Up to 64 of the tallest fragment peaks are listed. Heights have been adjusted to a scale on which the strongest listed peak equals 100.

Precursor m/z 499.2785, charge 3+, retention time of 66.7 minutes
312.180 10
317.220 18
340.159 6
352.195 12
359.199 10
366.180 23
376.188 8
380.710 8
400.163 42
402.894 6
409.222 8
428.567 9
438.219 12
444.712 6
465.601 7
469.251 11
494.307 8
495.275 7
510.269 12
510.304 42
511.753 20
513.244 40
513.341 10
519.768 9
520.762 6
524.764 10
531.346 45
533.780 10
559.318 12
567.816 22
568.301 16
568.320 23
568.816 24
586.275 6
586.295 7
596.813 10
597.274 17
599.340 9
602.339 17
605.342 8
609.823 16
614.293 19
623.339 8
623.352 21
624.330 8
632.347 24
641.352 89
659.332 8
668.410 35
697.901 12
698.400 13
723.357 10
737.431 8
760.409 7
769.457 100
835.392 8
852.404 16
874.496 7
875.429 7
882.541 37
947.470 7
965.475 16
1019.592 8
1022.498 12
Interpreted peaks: y3 +GIK = 317.220, y5 +TL = 531.346, y6 +H = 668.410, y7 +T = 769.457, y8 +I = 882.541, y9 +H = 1019.592, y9 2+ = 510.304, y10 2+ +D = 567.816, y11 2+ +F = 641.352, y12 2+ +L = 697.901, y12 3+ = 465.601, b5 = 614.293, b8 +ITH = 965.475, y5-H2O = 513.341, y11-H2O 2+ = 632.347, b8-H2O = 947.470, b9-H2O 2+ = 524.764, b11-H2O 2+ = 609.823, a5 = 586.295, THT internal = 340.159, HIT internal = 352.195, DHI internal = 366.180, LFD internal = 376.188, FDH internal = 400.163, HTLG internal = 409.222, LFDH internal = 513.244, y10 2+ iso1 = 568.320, y12 2+ iso1 = 698.400
Match: TLFDHITHTLGIK
P(correct): 99%
Mods: none; Calculated monoisotopic mass: 1494.8195 Da; Precursor mass error: -3.9 ppm; Explained intensity: 64%; Bonds covered: 9 of 12; Order not shown by the fragments: T9-L10, G11-K13

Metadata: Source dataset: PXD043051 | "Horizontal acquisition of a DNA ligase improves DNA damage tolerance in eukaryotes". Organism: Adineta vaga. Experimental condition: material: whole animal soluble protein extract. Proteins were subjected to digestion with trypsin. MS used: timsTOF Pro.